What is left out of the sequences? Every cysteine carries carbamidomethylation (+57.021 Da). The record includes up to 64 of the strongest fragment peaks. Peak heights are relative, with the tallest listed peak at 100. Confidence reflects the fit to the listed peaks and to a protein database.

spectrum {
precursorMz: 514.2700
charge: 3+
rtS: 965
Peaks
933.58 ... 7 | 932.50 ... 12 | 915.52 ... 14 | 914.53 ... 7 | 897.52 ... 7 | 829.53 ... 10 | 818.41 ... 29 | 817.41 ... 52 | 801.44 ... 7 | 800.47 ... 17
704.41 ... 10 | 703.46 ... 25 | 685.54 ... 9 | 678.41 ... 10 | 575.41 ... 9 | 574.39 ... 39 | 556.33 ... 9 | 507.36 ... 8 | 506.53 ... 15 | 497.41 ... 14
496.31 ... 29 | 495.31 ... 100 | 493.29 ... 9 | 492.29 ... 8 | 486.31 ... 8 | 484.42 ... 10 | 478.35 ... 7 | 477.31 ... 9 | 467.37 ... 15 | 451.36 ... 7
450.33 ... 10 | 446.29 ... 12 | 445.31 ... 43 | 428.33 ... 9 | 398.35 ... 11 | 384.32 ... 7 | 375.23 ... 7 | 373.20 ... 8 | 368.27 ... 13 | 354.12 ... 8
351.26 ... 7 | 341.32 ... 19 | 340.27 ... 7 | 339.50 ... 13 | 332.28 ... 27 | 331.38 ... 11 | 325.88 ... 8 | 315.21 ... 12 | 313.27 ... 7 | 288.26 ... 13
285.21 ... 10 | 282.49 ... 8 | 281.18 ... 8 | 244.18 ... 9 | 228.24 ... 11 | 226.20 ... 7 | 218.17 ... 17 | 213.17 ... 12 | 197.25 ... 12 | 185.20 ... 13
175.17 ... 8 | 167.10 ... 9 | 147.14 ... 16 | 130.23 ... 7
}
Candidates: {"KVLGNPS[Formyl]NEELNAK": "80%", "another sequence or form": "20%"}
Peak identities:
- 130.23: y1-17
- 147.14: y1
- 218.17: y2
- 228.24: b2
- 313.27: a3
- 315.21: y3-17
- 332.28: y3
- 341.32: b3
- 398.35: b4
- 428.33: y4-17
- 445.31: y4
- 446.29: y4 isotope
- 484.42: b9^2+ or a5
- 495.31: b5-17
- 496.31: b5-17 isotope
- 556.33: y5-18
- 574.39: y5
- 575.41: y5 isotope
- 703.46: y6
- 704.41: y6 isotope
- 800.47: y7-17
- 801.44: y7-17 isotope
- 817.41: y7
- 818.41: y7 isotope
- 914.53: y8-18
- 932.50: y8
- 933.58: y8 isotope

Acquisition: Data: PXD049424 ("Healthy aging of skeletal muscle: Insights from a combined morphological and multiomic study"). Sample: Homo sapiens. Enzyme: trypsin. Acquisition: HCD on Orbitrap Fusion Lumos. The fragment scans are low resolution (about ±0.5 m/z).